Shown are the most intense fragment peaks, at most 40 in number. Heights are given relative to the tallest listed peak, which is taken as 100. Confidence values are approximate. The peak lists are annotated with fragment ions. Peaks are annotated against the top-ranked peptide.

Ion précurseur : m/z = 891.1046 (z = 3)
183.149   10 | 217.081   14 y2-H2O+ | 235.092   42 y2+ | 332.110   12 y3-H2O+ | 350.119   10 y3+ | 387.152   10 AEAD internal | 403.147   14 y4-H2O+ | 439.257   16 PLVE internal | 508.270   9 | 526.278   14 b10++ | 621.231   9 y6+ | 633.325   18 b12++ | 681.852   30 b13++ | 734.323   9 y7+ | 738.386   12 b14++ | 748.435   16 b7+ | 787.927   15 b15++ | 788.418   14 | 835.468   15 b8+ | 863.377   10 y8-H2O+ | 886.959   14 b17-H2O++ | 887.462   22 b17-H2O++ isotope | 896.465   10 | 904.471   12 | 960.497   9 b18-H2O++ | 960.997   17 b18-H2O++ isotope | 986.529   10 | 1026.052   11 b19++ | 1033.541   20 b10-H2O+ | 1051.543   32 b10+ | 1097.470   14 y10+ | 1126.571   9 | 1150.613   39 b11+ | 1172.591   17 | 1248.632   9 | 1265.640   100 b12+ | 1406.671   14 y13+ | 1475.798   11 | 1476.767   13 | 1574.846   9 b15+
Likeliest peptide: ILAHELASSEVDPLVESFLAEADSE (confident)
Modified residues: none
Molecular formula: C117H183N27O44
Error: +0.3 ppm
Intensity explained: 82%
Residues the ladder does not order: I1-A7, S9-E10, E16-F18, A20-A22, S24-E25

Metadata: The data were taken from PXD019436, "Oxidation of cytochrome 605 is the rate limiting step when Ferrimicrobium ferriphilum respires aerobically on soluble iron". The sample analysed here came from Ferrimicrobium acidiphilum DSM 19497. Sample conditions: strain: DSM 19497; material: cells. Proteins were digested with trypsin. Instrument and fragmentation method: Orbitrap Fusion, HCD.